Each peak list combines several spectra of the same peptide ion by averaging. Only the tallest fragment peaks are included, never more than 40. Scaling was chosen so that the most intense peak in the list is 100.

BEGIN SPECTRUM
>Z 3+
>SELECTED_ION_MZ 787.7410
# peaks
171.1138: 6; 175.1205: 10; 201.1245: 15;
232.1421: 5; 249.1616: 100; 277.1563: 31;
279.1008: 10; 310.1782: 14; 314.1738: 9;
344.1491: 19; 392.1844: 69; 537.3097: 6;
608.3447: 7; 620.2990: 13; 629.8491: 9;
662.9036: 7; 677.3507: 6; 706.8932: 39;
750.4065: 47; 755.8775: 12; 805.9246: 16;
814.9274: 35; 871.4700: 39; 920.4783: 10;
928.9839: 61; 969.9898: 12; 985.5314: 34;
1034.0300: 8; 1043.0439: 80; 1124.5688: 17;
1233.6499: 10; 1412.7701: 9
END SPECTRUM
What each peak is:
249.1616  a2
1043.0439  y18(2+)
392.1844  b3
928.9839  y16(2+)
750.4065  y13(2+)
871.4700  y15(2+)
706.8932  y12(2+)
814.9274  y14(2+)
985.5314  y17(2+)
277.1563  b2
344.1491  int. DLD
1124.5688  y19(2+)
805.9246  y14-H2O(2+)
310.1782  y2
620.2990  b5
969.9898  b17(2+)
279.1008  int. YD
920.4783  y16-NH3(2+)
629.8491  y10(2+)
1412.7701  y12
1034.0300  y18-H2O(2+)
608.3447  y5
537.3097  y4
677.3507  int. PGHEQK
Best match: LYDLDIESPGHEQKKANIYK
Chance of being right: 99%
PTMs: none; Molecular formula: C106H165N27O34; Cleavages seen: 13 of 19; Protein match: Ribonuclease E (rne, P21513); Position in protein: 24-43

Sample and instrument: Sample species: Escherichia coli. Fragmented using HCD.